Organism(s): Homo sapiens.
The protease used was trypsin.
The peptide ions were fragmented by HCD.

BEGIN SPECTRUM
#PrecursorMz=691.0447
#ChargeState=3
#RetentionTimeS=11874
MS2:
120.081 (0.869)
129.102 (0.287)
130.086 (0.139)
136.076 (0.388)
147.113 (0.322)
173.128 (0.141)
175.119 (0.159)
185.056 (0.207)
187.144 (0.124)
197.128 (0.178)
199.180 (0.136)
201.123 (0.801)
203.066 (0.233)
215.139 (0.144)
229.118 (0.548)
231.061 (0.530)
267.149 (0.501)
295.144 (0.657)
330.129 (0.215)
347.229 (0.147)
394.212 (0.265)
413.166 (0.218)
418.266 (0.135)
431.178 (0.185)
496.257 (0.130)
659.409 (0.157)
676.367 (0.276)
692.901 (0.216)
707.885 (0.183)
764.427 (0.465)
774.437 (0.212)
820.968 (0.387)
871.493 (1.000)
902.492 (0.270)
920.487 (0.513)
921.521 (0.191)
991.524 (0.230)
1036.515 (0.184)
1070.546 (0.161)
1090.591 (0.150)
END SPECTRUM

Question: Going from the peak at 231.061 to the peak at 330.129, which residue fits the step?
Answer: The gap equals 99.068 and corresponds to valine (V), which has a residue mass of 99.068.

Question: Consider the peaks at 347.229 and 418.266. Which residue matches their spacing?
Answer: Gap 71.037: alanine (A), residue mass 71.037.

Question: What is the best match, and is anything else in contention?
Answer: DDVTLLRQEVQDLQASLK (probable)

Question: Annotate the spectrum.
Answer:
ion	m/z
y(15)++	871.493
y(4)-NH3++	201.123
int EV	229.118
b(2)	231.061
y(13)++	764.427
y(14)++	820.968
y(1)	147.113
y(1)-H2O	129.102
y(8)	902.492
a(2)	203.066
b(4)-H2O	413.166
b(3)	330.129
y(7)	774.437
b(4)	431.178
y(12)++	707.885
int TL-H2O	197.128
b(9)	1070.546
y(6)	659.409
y(3)	347.229
int TL	215.139
y(1)-NH3	130.086
y(4)	418.266
int TL-CO	187.144